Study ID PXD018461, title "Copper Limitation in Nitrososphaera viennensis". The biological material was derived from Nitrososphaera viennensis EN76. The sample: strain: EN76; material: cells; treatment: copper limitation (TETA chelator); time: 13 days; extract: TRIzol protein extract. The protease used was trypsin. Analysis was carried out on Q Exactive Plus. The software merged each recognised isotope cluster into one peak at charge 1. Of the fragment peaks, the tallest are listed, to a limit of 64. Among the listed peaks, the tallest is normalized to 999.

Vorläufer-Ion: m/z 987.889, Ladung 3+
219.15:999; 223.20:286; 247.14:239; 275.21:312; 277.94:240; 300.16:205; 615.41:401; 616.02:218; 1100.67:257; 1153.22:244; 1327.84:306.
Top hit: VFQTTGDIVLLTTSGTGAVEASVVNLIKK (about even, 60%)
Peak identities: 219.15 (a2), 247.14 (b2), 275.21 (y2), 615.41 (y5), 1100.67 (y10)